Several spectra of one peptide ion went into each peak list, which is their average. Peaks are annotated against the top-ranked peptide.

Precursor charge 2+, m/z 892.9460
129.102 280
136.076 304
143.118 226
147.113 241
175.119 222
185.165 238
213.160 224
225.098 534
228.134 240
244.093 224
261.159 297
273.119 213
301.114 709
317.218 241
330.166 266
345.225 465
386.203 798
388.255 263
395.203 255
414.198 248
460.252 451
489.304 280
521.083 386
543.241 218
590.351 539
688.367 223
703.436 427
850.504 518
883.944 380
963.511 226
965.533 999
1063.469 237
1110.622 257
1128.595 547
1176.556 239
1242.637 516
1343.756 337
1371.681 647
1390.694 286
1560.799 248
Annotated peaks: y1 at 175.12, y3 at 345.23, y4 at 460.25, y6 at 688.37, y9 at 1063.47, y10 at 1176.56, y12 at 1390.69, y14 at 1560.80, b2 at 225.10, b4 at 395.20, precursor-H2O++ at 883.94
Top hit: HSGITLLMEDLN(+0.98)DGLR (confidence 0.99)
Intensity explained: 25%
Cleavages seen: 8 of 15
Source protein: Valine--pyruvate aminotransferase (avtA, P09053)
Residues: 13-28
Residues whose order the peaks leave open: H1-S2, G3-I4, T5-L6, M8-D10, L11-N12, G14-L15

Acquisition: The biological material was derived from Escherichia coli. The peptide ions were fragmented by HCD.